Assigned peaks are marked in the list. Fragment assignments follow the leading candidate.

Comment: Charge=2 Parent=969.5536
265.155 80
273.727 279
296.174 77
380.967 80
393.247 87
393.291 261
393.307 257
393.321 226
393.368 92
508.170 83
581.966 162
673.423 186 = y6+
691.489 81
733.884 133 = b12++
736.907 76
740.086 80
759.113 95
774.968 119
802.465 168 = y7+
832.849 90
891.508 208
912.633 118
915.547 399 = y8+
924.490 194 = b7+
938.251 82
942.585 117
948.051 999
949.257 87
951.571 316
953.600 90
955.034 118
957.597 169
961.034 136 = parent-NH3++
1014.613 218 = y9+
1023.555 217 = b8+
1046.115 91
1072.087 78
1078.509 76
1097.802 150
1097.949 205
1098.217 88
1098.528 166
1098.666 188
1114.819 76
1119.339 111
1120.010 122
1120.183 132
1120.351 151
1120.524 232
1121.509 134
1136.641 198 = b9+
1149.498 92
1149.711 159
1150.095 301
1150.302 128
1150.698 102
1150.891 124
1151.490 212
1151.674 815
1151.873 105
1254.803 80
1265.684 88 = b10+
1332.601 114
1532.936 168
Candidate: LFLEQIRVLENSLVLK with an aluminium ion in place of three protons (+23.958 Da); the site is not settled
How sure: toss-up, 40%
Neutral mass: 1937.093 Da

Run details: Source organism: Mus musculus. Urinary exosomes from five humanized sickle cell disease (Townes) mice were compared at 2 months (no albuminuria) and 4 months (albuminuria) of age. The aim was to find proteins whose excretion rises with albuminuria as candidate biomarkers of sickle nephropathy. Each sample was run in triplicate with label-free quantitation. Conditions of this sample: genotype: humanized sickle cell disease (Townes); material: urinary exosomes. Enzyme: trypsin. Acquired on LTQ Orbitrap with CID.